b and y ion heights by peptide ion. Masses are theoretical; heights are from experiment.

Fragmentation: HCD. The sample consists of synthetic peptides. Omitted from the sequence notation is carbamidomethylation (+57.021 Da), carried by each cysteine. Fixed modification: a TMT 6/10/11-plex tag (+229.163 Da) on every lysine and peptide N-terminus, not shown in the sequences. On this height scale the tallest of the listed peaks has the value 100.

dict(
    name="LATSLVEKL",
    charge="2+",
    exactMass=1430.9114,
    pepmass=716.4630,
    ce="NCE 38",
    ms2={343.25: (39, "b1"), 359.24: (2, "y4^2"), 414.29: (26, "b2"), 489.36: (22, "y2"), 515.34: (13, "b3"), 602.37: (14, "b4"), 618.40: (17, "y3"), 650.92: (15, "b8^2"), 715.46: (18, "b5"), 717.47: (100, "y4"), 814.52: (12, "b6"), 830.55: (5, "y5"), 917.59: (8, "y6"), 943.57: (9, "b7"), 1018.63: (9, "y7"), 1089.67: (14, "y8")}
)

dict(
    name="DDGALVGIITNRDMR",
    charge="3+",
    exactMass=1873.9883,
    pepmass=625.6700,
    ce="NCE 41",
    ms2={175.12: (23, "y1"), 306.16: (100, "y2"), 345.20: (7, "b1"), 421.19: (3, "y3"), 460.22: (13, "b2"), 517.25: (10, "b3"), 588.28: (35, "b4"), 701.37: (25, "b5"), 708.39: (4, "y13^2"), 727.91: (2, "b12^2"), 765.91: (2, "y14^2"), 785.43: (12, "b13^2"), 792.38: (1, "y6"), 800.44: (5, "b6"), 857.46: (14, "b7"), 970.54: (3, "b8"), 1075.57: (1, "y9")}
)

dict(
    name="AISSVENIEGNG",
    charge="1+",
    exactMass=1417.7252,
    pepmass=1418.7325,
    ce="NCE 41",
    ms2={301.21: (100, "b1"), 414.29: (50, "b2"), 501.32: (58, "b3"), 588.36: (66, "b4"), 687.42: (21, "b5"), 816.47: (31, "b6"), 930.51: (17, "b7")}
)

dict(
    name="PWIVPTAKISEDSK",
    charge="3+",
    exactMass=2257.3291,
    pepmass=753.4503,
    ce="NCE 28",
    ms2={376.28: (13, "y1"), 463.31: (48, "y2"), 513.30: (16, "b2"), 578.33: (8, "y3"), 626.39: (30, "b3"), 632.88: (6, "y7^2"), 668.40: (5, "y8^2"), 676.43: (18, "b8^2"), 707.38: (5, "y4"), 725.45: (37, "b4"), 732.97: (26, "b9^2"), 767.45: (100, "y10^2"), 794.41: (16, "y5"), 816.98: (34, "y11^2"), 841.01: (7, "b11^2"), 873.52: (12, "y12^2"), 898.52: (37, "b12^2"), 907.49: (6, "y6"), 966.56: (4, "y13^2"), 994.59: (2, "b7"), 1533.89: (3, "y10")}
)

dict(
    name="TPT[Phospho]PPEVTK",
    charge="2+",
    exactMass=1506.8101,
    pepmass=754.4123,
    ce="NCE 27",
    ms2={331.22: (19, "b1"), 376.28: (2, "y1"), 450.27: (1, "y6^2"), 477.32: (2, "y2"), 576.39: (2, "y3"), 589.31: (3, "y8^2"), 609.28: (25, "b3"), 705.43: (100, "y4"), 802.49: (2, "y5"), 899.54: (82, "y6"), 1177.61: (3, "y8")}
)

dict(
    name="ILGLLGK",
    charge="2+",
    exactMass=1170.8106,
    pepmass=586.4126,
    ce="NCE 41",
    ms2={343.25: (100, "b1"), 376.28: (27, "y1"), 433.30: (76, "y2"), 456.34: (40, "b2"), 513.36: (62, "b3"), 546.38: (55, "y3"), 626.44: (55, "b4"), 659.47: (17, "y4"), 716.49: (62, "y5"), 739.53: (25, "b5"), 796.55: (7, "b6"), 829.57: (68, "y6")}
)

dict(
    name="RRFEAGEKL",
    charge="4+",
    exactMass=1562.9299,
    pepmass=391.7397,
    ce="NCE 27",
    ms2={132.10: (17, "y1"), 245.18: (1, "y2^2"), 273.50: (8, "b4^3"), 297.18: (2, "b5^3"), 316.19: (7, "b6^3"), 359.20: (59, "b7^3"), 409.75: (3, "b4^2"), 445.26: (2, "b5^2"), 473.77: (12, "b6^2"), 478.29: (100, "b8^3"), 489.36: (23, "y2"), 538.30: (17, "b7^2"), 618.40: (1, "y3"), 746.46: (1, "y5")}
)

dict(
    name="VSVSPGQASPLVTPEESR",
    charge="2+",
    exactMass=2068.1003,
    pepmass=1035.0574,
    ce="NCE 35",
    ms2={175.12: (21, "y1"), 262.15: (47, "y2"), 329.24: (76, "b1"), 391.19: (23, "y3"), 416.27: (100, "b2"), 515.34: (75, "b3"), 520.24: (3, "y4"), 602.37: (99, "b4"), 617.29: (48, "y5"), 699.42: (1, "b5"), 718.34: (27, "y6"), 734.38: (2, "y14^2"), 756.45: (9, "b6"), 817.41: (13, "y7"), 884.50: (24, "b7"), 930.49: (5, "y8"), 955.54: (20, "b8"), 1027.54: (44, "y9"), 1042.57: (31, "b9"), 1114.57: (24, "y10"), 1185.61: (20, "y11"), 1252.71: (12, "b11"), 1313.67: (5, "y12"), 1351.78: (11, "b12"), 1370.69: (13, "y13"), 1452.83: (6, "b13"), 1467.74: (77, "y14"), 1554.78: (39, "y15"), 1653.84: (12, "y16"), 1740.88: (34, "y17"), 1895.00: (7, "b17")}
)